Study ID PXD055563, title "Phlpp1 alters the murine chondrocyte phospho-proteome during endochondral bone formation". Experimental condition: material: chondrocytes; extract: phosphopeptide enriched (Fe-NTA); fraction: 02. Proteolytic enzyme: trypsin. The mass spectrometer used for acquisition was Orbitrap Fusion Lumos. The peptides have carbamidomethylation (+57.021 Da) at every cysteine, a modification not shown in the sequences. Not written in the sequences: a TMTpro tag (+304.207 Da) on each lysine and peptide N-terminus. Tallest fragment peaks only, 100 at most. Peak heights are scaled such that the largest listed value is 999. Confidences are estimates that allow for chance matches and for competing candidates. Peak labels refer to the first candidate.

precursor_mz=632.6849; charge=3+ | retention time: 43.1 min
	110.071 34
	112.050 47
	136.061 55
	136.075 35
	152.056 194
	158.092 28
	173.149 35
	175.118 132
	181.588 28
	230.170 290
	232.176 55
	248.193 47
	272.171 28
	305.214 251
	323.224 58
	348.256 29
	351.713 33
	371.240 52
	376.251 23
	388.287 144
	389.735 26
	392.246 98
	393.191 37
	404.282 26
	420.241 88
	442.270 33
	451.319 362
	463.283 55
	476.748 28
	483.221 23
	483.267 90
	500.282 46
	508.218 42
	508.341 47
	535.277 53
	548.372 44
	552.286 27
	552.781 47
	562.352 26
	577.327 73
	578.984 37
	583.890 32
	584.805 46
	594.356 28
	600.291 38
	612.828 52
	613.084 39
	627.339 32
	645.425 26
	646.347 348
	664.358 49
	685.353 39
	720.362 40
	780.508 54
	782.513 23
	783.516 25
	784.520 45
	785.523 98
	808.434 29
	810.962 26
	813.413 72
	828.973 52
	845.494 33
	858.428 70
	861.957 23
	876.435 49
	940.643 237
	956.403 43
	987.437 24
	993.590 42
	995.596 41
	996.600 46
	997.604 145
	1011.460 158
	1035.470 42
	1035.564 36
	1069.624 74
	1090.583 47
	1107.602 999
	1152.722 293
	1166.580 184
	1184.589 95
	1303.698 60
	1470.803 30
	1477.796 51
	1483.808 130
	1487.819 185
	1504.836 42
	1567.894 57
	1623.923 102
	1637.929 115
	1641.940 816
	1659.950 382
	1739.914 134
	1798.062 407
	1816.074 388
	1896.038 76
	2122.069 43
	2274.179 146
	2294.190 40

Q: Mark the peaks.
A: y1 451.319, b4-H3PO4 646.347, y5 1152.722, cleaved tag 305.214, y3 940.643, b1 392.246, parent 1896.038, b3 577.327, b6-H3PO4 858.428, b2 463.283, b6 956.403

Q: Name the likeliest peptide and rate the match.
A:
* SANS(+79.97)PDGKK: very high

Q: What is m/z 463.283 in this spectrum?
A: The peak at m/z 463.283 is assigned to b2, which represents the first 2 residues (SA), charge 1+.